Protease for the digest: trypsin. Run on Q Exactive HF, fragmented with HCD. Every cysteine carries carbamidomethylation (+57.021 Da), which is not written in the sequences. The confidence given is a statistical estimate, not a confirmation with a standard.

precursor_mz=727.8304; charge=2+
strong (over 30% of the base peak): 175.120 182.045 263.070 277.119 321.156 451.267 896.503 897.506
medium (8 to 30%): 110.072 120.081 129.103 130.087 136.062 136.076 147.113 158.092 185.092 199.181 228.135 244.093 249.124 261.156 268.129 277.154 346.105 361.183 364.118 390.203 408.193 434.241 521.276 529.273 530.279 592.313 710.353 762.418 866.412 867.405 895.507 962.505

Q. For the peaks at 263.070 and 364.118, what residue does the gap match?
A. Gap 101.048: threonine (T), residue mass 101.048.

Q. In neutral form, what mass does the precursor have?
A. 1453.646 Da; that is (m/z − 1.00728) times 2.

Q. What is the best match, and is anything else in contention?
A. DM[Oxidation]TEAEGLALM[Oxidation]NK
Confidence: secure, 99%

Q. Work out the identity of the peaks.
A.
- y1+, 147.113
- y2+, 261.156
- y3+, 408.193
- y4+, 521.276
- y5+, 592.313
- y7+, 762.418
- y9+, 962.505
- b2+, 263.070
- b3+, 364.118
- y1-H2O+, 129.103
- y1-NH3+, 130.087
- b3-H2O+, 346.105

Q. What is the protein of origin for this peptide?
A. Proteasome subunit beta type-2 (pbs-4, P91477, Caenorhabditis elegans), residues 153 to 165.